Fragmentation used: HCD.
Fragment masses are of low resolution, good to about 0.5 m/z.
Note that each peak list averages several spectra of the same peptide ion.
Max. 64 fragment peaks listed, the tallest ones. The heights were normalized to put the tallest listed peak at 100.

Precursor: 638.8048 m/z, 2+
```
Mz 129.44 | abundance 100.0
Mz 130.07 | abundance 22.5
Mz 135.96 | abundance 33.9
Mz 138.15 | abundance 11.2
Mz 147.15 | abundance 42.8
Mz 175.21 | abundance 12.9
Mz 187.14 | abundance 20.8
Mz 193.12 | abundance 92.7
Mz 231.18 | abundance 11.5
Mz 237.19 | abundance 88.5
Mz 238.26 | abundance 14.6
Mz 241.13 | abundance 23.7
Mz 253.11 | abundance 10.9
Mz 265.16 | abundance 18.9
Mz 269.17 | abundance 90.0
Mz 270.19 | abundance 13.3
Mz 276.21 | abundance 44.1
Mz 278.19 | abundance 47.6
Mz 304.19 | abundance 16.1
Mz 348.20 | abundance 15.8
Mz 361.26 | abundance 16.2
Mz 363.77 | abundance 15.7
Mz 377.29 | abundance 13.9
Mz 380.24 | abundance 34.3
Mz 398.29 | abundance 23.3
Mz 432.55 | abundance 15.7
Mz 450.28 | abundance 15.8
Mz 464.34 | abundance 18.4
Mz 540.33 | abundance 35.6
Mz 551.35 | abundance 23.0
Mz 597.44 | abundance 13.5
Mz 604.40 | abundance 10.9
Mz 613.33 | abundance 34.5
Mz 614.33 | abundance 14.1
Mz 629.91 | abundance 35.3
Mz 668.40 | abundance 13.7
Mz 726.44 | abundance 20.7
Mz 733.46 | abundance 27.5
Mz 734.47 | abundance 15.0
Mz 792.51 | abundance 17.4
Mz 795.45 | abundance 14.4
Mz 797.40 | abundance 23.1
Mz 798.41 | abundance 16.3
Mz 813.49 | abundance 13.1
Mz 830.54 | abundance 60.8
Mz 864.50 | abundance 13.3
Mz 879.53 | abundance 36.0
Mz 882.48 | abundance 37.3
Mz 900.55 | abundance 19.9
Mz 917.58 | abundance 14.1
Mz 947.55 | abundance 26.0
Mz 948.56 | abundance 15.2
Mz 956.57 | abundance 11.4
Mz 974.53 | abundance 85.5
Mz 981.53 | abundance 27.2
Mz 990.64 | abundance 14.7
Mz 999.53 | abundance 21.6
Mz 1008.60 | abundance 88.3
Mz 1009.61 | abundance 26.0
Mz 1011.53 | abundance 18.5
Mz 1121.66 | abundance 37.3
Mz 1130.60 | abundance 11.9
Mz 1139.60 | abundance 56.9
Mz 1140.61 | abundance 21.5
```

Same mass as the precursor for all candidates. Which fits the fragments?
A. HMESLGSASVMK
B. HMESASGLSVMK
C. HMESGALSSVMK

Choice C, HMESGALSSVMK.

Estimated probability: 0.99
Explained peaks: 269.17 [b2] | 1008.60 [y10] | 1139.60 [y11] | 278.19 [y2] | 147.15 [y1] | 882.48 [b9-H2O] | 879.53 [y9] | 629.91 [precursor-H2O(2+)] | 613.33 [b6] | 380.24 [b3-H2O] | 981.53 [b10-H2O] | 1009.61 [y10 13C] | 241.13 [a2] | 398.29 [b3] | 551.35 [y5] | 999.53 [b10] | 1140.61 [y11 13C] | 726.44 [b7] | 900.55 [b9] | 464.34 [y4] | 792.51 [y8] | 795.45 [b8-H2O] | 614.33 [b6 13C] | 377.29 [y3] | 813.49 [b8] | 1130.60 [b11]